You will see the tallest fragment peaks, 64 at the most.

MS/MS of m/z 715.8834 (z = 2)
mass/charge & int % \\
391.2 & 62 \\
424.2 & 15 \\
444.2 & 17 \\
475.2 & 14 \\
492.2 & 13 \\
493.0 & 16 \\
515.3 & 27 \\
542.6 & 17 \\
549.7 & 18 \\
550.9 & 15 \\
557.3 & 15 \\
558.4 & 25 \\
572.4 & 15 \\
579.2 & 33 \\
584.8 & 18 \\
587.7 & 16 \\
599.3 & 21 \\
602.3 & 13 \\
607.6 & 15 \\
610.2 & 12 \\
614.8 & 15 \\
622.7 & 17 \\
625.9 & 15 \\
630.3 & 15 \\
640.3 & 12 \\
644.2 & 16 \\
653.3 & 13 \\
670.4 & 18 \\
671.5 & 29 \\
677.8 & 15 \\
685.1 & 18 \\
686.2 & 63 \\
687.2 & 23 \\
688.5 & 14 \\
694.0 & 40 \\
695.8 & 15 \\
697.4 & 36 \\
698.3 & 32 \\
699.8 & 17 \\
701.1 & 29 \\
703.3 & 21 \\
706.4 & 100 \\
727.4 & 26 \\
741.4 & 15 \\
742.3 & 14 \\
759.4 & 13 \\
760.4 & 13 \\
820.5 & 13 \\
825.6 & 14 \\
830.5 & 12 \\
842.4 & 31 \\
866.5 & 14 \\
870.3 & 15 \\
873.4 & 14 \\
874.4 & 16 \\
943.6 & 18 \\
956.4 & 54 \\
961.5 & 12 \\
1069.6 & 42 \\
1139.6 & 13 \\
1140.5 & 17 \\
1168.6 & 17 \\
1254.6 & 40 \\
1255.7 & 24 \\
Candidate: N(+0.98)FVLNDPDLLAAK
Est. probability: 95%
PTMs: deamidation on N1; Chemical formula: C65H103N15O21; Theoretical neutral mass: 1429.7453 Da; Precursor error: +4.9 ppm; Backbone bonds with an ion: 7 of 12; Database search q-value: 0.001; Precursor neutral mass: 1429.752 Da; Residues whose order the peaks leave open: N1-F2, L9-K13
Peak labels:
mz,ion
515.3,y5
630.3,y6
727.4,y7
842.4,y8
956.4,y9
1069.6,y10
1168.6,y11
584.8,y11²⁺
475.2,b4
686.2,b6-H2O
706.4,parent-H2O²⁺
687.2,b6-H2O M+1

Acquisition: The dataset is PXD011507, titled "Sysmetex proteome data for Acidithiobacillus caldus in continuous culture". The sample was taken from Acidithiobacillus caldus. Sample conditions: strain: DSM 8584; genome: GCF_000175575.2; setting: axenic continuous culture, 38 °C; medium: Mackintosh basal salt medium with 5 mM potassium tetrathionate, pH 2.0. The peptides come from proteins digested with trypsin. Measured on LTQ Orbitrap Elite (CID). MS2 resolution: low (0.5 m/z tolerance).